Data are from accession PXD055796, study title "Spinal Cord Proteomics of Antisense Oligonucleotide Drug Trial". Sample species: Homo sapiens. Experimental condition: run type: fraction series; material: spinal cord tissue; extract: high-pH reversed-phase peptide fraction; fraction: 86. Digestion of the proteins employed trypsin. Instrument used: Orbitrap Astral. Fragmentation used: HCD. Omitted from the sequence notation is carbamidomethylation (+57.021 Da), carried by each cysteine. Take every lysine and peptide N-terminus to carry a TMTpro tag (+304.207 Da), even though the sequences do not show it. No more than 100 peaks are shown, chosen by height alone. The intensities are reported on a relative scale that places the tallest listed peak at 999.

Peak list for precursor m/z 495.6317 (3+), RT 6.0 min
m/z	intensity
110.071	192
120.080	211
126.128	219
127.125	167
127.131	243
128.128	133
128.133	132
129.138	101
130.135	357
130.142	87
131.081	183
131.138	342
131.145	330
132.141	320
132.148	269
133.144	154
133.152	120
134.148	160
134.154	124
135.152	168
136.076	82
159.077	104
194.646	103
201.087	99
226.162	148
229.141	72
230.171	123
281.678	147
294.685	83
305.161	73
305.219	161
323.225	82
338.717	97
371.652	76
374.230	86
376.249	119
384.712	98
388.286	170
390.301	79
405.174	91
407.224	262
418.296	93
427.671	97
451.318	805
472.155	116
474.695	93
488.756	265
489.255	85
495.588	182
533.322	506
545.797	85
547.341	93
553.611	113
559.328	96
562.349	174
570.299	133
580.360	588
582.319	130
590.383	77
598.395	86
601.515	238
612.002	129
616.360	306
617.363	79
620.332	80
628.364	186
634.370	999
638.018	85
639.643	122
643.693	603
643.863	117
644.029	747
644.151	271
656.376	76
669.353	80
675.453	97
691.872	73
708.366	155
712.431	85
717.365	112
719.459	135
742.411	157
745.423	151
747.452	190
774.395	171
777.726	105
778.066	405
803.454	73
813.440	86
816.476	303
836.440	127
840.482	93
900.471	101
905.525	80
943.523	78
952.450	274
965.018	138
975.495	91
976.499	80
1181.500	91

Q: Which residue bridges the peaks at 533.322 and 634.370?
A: Here the gap is 101.048, a match for threonine (T) with its residue mass of 101.048.

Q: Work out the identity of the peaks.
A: 634.370 (b3), 451.318 (y1), 580.360 (y2), 533.322 (b2), 130.135 (reporter ion), 131.138 (reporter ion), 131.145 (reporter ion), 132.141 (reporter ion), 616.360 (b3-H2O), 816.476 (b5-H2O), 132.148 (reporter ion), 127.131 (reporter ion), 126.128 (reporter ion), 747.452 (b4), 562.349 (y2-H2O), 135.152 (reporter ion), 127.125 (reporter ion), 134.148 (reporter ion), 133.144 (reporter ion), 226.162 (y1^2), 281.678 (y2-H2O^2), 719.459 (a4), 128.128 (reporter ion), 128.133 (reporter ion), 134.154 (reporter ion), 133.152 (reporter ion), 129.138 (reporter ion), 418.296 (b1), 130.142 (reporter ion), 905.525 (b6), 617.363 (b3-H2O isotope), 390.301 (a1)

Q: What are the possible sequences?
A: LDTLSAEK
ID confidence: high, 99%

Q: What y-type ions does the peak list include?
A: y1 and y2.

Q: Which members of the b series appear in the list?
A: b1, b2, b3, b4 and b6.

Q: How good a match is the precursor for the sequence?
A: A theoretical m/z of 495.6320 puts the error at -0.7 ppm.